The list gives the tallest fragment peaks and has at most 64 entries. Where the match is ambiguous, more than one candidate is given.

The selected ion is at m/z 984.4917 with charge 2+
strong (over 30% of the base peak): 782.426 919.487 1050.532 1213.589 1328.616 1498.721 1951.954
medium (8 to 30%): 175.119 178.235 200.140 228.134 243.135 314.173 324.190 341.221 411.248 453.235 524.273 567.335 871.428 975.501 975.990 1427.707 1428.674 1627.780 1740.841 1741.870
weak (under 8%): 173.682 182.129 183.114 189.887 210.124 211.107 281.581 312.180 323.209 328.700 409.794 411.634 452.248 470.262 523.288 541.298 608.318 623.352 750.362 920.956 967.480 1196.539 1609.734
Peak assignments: 1328.616 -> y11, 1213.589 -> y10, 919.487 -> y8, 1498.721 -> y13, 782.426 -> y7, 1050.532 -> y9, 1627.780 -> y14, 200.140 -> a2, 228.134 -> b2, 243.135 -> internal LE, 411.248 -> y3, 1740.841 -> y15, 524.273 -> b5-NH3, 324.190 -> b3-NH3, 567.335 -> y5, 175.119 -> y1, 453.235 -> b4-NH3, 341.221 -> b3, 314.173 -> internal LEA, 541.298 -> b5, 470.262 -> b4, 523.288 -> b5-H2O, 323.209 -> b3-H2O, 312.180 -> y2, 452.248 -> b4-H2O, 210.124 -> b2-H2O, 211.107 -> b2-NH3
Peptide call: QVLEAVDYMHSQGVVHR
Confidence in the match: 0.99
Elemental formula: C85H134N26O26S
Precursor error: +0.3 ppm
Bonds covered: 13 of 16

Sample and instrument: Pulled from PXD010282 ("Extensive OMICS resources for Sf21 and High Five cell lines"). The study's record names Spodoptera frugiperda and Trichoplusia ni. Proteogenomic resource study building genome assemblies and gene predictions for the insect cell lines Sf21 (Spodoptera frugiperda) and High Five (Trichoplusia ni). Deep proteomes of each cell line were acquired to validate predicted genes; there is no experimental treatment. Conditions of this sample: strain: High Five; material: cells; extract: tryptic peptides, high pH reversed-phase prefractionated; method: MaxQuant Andromeda peak list, HCD FTMS. Proteins were digested with trypsin. These are deconvoluted peaks, so an ion of higher charge, the precursor included, can appear at its 1+ m/z.